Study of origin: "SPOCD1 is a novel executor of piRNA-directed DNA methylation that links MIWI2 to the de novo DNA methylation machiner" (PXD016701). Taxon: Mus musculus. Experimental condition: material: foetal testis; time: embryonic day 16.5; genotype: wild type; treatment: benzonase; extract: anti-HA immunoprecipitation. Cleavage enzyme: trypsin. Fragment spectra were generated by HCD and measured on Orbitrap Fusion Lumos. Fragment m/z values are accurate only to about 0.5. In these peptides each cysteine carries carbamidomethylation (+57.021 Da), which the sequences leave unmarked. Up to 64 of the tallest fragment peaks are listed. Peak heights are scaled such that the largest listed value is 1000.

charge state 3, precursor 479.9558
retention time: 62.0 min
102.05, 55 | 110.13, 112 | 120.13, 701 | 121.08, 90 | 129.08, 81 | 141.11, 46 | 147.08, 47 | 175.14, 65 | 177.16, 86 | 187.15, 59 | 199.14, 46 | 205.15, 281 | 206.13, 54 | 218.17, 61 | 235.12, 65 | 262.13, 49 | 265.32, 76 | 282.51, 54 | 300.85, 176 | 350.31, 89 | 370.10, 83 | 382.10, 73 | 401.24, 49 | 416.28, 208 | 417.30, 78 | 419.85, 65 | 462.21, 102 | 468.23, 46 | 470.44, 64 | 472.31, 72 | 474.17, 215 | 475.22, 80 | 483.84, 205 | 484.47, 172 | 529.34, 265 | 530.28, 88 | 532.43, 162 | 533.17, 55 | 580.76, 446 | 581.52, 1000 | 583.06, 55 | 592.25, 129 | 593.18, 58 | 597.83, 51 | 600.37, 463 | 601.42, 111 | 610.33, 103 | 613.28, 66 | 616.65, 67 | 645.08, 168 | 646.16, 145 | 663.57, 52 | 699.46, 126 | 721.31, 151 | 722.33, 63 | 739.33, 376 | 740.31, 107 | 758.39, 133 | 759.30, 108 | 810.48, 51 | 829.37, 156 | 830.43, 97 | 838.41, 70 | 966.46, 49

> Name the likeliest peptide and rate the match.
ENRPLEVALLRK
Match confidence: confident, 99%

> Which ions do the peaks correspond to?
m/z 147.08: y1 +K
m/z 416.28: y3 +LR
m/z 529.34: y4 +L
m/z 265.32: y4++
m/z 600.37: y5 +A
m/z 300.85: y5++
m/z 699.46: y6 +V
m/z 350.31: y6++
m/z 597.83: y10++
m/z 610.33: b5
m/z 739.33: b6 +E
m/z 370.10: b6++
m/z 838.41: b7 +V
m/z 419.85: b7++
m/z 129.08: y1-H2O
m/z 382.10: b3-H2O
m/z 592.25: b5-H2O
m/z 721.31: b6-H2O
m/z 102.05: a1
m/z 474.17: p-H2O+++
m/z 417.30: y3 13C
m/z 530.28: y4 13C
m/z 601.42: y5 13C
m/z 740.31: b6 13C

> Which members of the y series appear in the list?
y1, y3, y4, y5, y6 and y10.

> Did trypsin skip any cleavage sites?
Count: 1. Location: after R11.

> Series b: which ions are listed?
b5, b6 and b7.

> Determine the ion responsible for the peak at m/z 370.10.
The m/z 370.10 peak is b6++, meaning the first 6 residues (ENRPLE), charge 2+.